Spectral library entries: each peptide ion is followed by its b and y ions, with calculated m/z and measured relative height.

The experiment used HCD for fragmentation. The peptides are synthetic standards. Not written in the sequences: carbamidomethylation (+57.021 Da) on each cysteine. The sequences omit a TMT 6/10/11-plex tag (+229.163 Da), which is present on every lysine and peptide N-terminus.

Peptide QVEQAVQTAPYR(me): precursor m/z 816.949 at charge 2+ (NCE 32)
189.135,44 y1
358.229,100 b1
375.201,11 y6++
449.251,24 y3
457.297,47 b2
520.288,14 y4
586.340,42 b3
621.336,14 y5
714.398,32 b4
749.394,18 y6
785.435,61 b5
848.462,16 y7
884.504,42 b6
919.500,19 y8
1012.562,20 b7
1047.558,26 y9
1113.610,15 b8
1176.601,31 y10
1184.647,24 b9
1275.669,33 y11
1444.763,5 b11

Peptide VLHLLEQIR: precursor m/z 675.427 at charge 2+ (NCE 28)
175.119,60 y1
288.203,5 y2
329.239,100 b1
346.736,5 b4++
416.262,46 y3
442.323,77 b2
454.769,7 y7++
467.800,14 b6++
511.311,8 y8++
531.829,65 b7++
545.304,13 y4
579.382,30 b3
588.371,26 b8++
658.388,35 y5
692.466,31 b4
771.472,29 y6
805.550,14 b5
908.531,55 y7
934.592,26 b6
1021.615,60 y8
1062.651,12 b7
1175.735,17 b8

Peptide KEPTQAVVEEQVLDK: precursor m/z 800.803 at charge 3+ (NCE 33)
294.218,1 b1++
358.739,11 b2++
376.276,49 y1
407.265,3 b3++
457.789,7 b4++
491.303,31 y2
521.818,34 b5++
557.337,89 b6++
587.428,4 b1
604.387,51 y3
606.871,100 b7++
656.405,48 b8++
703.455,24 y4
716.471,7 b2
720.927,34 b9++
785.448,26 b10++
813.523,2 b3
831.514,10 y5
849.477,22 b11++
899.012,8 b12++
914.571,1 b4
955.554,2 b13++
960.556,9 y6
1013.067,3 b14++
1042.630,2 b5
1089.599,10 y7
1113.667,4 b6
1188.667,8 y8
1212.735,4 b7
1287.736,1 y9
1311.804,2 b8

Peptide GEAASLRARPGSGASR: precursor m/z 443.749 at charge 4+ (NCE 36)
175.119,34 y1
262.151,10 y2
287.192,10 b1
316.162,14 y7++
333.188,12 y3
338.857,2 y10+++
376.551,6 y11+++
381.226,14 b9+++
390.210,36 y4
394.212,8 y8++
405.562,2 y12+++
416.234,70 b2
429.241,12 y13+++
429.731,34 y9++
432.584,4 b11+++
452.920,34 y14+++
457.766,10 b7++
477.242,24 y5
480.602,8 b13+++
487.271,100 b3
493.285,4 b8++
495.934,8 y15+++
504.281,10 b14+++
533.292,28 b15+++
534.263,28 y6
558.308,40 b4
564.323,2 y11++
571.336,4 b9++
607.839,2 y12++
631.316,44 y7
643.358,2 y13++
645.341,24 b5
678.876,2 y14++
758.425,4 b6

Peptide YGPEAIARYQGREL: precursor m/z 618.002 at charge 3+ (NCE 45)
132.102,13 y1
261.145,2 y2
393.234,34 b1
417.246,4 y3
450.255,100 b2
461.249,2 y7++
474.267,13 y4
496.767,2 y8++
544.309,6 b8++
547.308,4 b3
588.828,4 y10++
602.326,12 y5
676.350,94 b4
689.869,3 b10++
718.380,4 b11++
730.386,5 y13++
747.387,47 b5
765.389,20 y6
860.472,8 b6
931.509,5 b7